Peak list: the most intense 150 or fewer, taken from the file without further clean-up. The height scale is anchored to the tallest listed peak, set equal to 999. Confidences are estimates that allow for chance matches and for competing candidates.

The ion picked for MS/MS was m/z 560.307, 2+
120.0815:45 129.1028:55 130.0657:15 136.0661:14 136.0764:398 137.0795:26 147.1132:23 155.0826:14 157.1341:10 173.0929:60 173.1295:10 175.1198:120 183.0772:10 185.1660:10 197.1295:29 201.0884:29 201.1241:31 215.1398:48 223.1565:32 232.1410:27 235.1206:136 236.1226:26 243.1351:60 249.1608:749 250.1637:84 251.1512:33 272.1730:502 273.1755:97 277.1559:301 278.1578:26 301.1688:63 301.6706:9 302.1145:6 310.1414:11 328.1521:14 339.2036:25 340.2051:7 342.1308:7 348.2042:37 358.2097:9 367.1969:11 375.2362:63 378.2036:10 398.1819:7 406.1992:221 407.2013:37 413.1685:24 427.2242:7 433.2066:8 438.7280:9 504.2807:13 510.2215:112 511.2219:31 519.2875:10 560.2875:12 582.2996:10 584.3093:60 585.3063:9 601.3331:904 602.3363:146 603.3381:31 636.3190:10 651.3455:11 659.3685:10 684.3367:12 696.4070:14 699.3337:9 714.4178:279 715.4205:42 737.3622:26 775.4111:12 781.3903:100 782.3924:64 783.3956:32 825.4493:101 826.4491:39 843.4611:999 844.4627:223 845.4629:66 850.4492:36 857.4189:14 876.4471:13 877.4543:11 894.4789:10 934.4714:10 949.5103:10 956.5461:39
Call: YIEIPETVR [99%]
Molecular formula: C51H82N12O16
Theoretical neutral mass: 1118.5972 Da
Matched intensity: 74%
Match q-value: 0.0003
Measured neutral mass: 1118.599 Da
Order taken from the database: T7-V8
Annotation: 136.0764 = Imm-Y; 137.0795 = Imm-Y isotope; 173.1295 = internal-TV-CO; 175.1198 = y1; 201.1241 = internal-TV; 215.1398 = internal-IE-CO; 243.1351 = internal-IE; 249.1608 = a2; 250.1637 = a2 isotope; 277.1559 = b2; 278.1578 = b2 isotope; 301.1688 = y5²⁺; 301.6706 = y5²⁺ isotope; 310.1414 = internal-PET-H2O; 328.1521 = internal-PET; 358.2097 = y3-NH3; 375.2362 = y3; 378.2036 = a3; 406.1992 = b3; 407.2013 = b3 isotope; 427.2242 = internal-PETV; 504.2807 = y4; 519.2875 = b4; 584.3093 = y5-NH3; 601.3331 = y5; 602.3363 = y5 isotope; 603.3381 = y5 2nd isotope; 696.4070 = y6-H2O; 714.4178 = y6; 715.4205 = y6 isotope; 825.4493 = y7-H2O; 826.4491 = y7-H2O isotope; 843.4611 = y7; 844.4627 = y7 isotope; 845.4629 = y7 2nd isotope; 956.5461 = y8

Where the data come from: Protease for the digest: trypsin. Instrument and fragmentation method: Q Exactive, HCD.